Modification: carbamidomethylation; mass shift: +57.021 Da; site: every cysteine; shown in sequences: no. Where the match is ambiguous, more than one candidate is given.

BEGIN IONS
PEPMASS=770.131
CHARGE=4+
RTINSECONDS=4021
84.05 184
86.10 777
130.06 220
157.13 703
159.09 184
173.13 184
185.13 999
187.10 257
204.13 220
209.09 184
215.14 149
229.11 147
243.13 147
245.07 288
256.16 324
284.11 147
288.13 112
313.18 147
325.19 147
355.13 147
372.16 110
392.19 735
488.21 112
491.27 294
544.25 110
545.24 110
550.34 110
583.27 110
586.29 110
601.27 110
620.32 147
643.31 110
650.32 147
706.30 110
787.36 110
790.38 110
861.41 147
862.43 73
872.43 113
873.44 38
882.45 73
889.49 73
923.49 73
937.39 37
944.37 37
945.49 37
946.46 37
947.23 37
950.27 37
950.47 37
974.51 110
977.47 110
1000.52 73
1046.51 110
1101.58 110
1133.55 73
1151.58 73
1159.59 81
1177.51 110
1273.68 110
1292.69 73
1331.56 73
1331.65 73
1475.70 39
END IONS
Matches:
1. LAAISDWTAENVHHAIQATADELEVGMGK, strong
Molecular formula: C133H209N37O45S
Monoisotopic mass: 3076.4924 Da
Intensity explained: 55%
Backbone bonds with an ion: 8 of 28
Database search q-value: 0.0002
Assigned peaks:
mz,ion
84.05,Imm-E-H2O
86.10,Imm-L/I
157.13,a2
185.13,b2
187.10,y2-NH3
204.13,y2
215.14,int(EL-CO)
243.13,int(EL)
245.07,int(DE)
256.16,b3
288.13,int(WT)
392.19,y4
488.21,int(WTAE)
491.27,y5
620.32,y6
862.43,y8
977.47,y9
1331.65,y13-NH3

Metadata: Phosphoproteomic-style LC-MS/MS runs of what is probably Klebsiella pneumoniae, with peptides enriched by hydroxy acid-modified metal oxide chromatography (HAMMOC). Runs include enriched samples, a precipitate fraction and a magA-labelled sample set, each in duplicate. The peptides result from digestion with trypsin.